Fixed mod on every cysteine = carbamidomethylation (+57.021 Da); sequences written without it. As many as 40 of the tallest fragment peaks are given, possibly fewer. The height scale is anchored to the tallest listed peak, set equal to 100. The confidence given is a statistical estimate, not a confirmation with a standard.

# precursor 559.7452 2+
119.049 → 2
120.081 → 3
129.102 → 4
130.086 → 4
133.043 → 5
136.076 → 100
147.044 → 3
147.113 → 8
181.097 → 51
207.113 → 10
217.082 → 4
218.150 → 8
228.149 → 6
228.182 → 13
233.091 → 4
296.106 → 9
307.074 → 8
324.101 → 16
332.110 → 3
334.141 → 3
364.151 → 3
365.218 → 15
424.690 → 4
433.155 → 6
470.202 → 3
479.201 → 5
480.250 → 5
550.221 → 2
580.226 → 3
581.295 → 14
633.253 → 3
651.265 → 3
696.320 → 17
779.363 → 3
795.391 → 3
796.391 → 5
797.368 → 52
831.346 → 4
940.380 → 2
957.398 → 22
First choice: YCVAEDYAK (0.99)
PTMs: only the fixed ones; Molecular formula: C49H71N11O17S; Monoisotopic mass: 1117.4750 Da; Bonds covered: 4 of 8; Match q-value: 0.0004
Fragment annotation: [(147.11, "y1"), (218.15, "y2"), (696.32, "y6"), (795.39, "y7"), (324.10, "b2"), (129.10, "y1-18"), (130.09, "y1-17"), (296.11, "a2"), (133.04, "immonium C(cam)"), (136.08, "immonium Y")]
Probably mixed in: YCTDTDFAK [z=2] - y3 365.22, y5 581.30, y7 797.37, y8 957.40

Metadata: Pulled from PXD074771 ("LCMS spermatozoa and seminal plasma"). Material from Equus caballus was analysed. Conditions of this sample: material: seminal plasma. Enzyme used for proteolysis: trypsin. Acquisition: HCD on Q Exactive HF.